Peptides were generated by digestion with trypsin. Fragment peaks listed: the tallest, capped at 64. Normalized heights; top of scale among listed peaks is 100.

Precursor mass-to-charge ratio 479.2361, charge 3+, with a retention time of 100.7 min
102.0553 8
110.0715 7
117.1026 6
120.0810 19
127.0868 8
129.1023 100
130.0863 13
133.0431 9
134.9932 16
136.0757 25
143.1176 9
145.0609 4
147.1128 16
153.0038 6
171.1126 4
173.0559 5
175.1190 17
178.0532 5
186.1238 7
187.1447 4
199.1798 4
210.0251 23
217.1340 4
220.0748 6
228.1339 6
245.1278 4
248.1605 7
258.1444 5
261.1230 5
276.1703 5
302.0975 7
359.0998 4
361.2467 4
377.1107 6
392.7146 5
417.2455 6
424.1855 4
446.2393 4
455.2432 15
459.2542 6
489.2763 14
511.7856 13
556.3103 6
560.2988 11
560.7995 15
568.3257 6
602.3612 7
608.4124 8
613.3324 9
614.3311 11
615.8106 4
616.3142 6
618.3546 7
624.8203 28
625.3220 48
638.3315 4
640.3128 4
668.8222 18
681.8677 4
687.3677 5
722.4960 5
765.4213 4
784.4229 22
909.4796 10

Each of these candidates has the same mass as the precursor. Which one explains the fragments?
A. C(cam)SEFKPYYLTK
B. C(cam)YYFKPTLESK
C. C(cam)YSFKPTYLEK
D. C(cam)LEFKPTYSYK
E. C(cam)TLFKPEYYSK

A
The b and y ions that match come to 8 for A, 2 for B, 2 for C, 2 for D and 2 for E.

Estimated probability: 99%
Annotation: y1 +K at 147.1128 | y2 +T at 248.1605 | y3 +L at 361.2467 | y5 +YY at 687.3677 | y6 +P at 784.4229 | y6++ at 392.7146 | y10++ at 638.3315 | b3 +C(cam)SE at 377.1107 | y1-H2O at 129.1023 | y1-NH3 at 130.0863 | b3-H2O at 359.0998 | a1 at 133.0431 | a2 at 220.0748 | int PYY at 424.1855 | E immonium at 102.0553 | F immonium at 120.0810 | Y immonium at 136.0757